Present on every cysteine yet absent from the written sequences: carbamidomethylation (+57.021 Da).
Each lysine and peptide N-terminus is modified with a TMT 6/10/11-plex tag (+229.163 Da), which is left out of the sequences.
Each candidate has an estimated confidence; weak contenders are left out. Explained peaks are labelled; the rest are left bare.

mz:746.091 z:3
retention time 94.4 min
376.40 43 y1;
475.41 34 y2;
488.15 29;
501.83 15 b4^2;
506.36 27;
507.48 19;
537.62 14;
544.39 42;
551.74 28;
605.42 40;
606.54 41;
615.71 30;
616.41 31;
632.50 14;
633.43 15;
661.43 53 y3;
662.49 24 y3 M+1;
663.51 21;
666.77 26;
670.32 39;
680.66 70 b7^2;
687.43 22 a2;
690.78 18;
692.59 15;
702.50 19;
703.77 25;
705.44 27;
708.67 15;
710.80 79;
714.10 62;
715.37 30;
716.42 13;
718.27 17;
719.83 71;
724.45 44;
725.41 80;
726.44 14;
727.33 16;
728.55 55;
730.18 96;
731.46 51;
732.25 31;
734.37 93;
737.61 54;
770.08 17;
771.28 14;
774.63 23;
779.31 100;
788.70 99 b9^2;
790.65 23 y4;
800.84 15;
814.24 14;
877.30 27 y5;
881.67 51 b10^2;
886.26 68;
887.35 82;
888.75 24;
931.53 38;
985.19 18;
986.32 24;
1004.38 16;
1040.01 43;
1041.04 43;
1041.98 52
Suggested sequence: QKWTVEESEWVK
Confidence: 99%
Modified residues: only the fixed ones
Calculated monoisotopic mass: 2235.2508 Da
Explained intensity: 19%
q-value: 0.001
From protein: Telomeric repeat-binding factor 2 (TERF2, Q15554)
Neutral mass: 2235.251 Da
Stretches of unproven order: Q1-T4, V5-E7

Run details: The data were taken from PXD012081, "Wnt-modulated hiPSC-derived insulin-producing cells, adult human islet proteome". The sample derives from Homo sapiens. Conditions of this sample: run type: fraction series; material: hiPSC-derived pancreatic endocrine cells and adult pancreatic islets (mixed in TMT pool); extract: basic pH reversed-phase peptide fraction. Protease used: trypsin. The measurements used Orbitrap Fusion as the mass spectrometer and CID for fragmentation. Fragments were measured at unit resolution, so match them within 0.5 m/z.